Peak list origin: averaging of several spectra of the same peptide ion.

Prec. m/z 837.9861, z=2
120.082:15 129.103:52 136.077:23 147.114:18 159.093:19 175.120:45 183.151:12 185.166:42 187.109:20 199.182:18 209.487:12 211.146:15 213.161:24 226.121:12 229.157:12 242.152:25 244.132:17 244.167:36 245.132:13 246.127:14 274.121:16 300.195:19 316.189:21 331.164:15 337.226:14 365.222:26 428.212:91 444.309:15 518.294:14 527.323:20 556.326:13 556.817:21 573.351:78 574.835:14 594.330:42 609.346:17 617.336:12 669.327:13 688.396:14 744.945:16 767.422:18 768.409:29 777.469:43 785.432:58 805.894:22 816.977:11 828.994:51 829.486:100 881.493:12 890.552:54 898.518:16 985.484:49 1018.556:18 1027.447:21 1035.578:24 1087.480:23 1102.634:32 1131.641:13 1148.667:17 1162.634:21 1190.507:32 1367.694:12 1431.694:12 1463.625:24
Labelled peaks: 175.120 (y1); 444.309 (y3); 573.351 (y4); 785.432 (y6); 898.518 (y7); 1035.578 (y8); 518.294 (y8^2+); 1148.667 (y9); 574.835 (y9^2+); 744.945 (y12^2+); 187.109 (b2); 300.195 (b3); 527.323 (b5); 777.469 (b7); 890.552 (b8); 1102.634 (b10); 556.326 (y4-17); 767.422 (y6-18); 768.409 (y6-17); 881.493 (y7-17); 1018.556 (y8-17); 1131.641 (y9-17); 828.994 (parent-18^2+); 829.486 (parent-17^2+); 183.151 (internal IP-28); 185.166 (internal VL-28); 211.146 (internal IP); 213.161 (internal VL); 242.152 (internal LQ)
Best candidate: SVLQVLHIPDERLR [0.99]
Formula: C74H127N23O21
Bond coverage: 9 of 13
Source protein: Peptide deformylase (def, P0A6K3)
Order not fixed by the main ion series: S1-V2, Q4-V5, P9-D10, R12-L13

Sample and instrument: The sample material stems from Escherichia coli. Ions fragmented via HCD.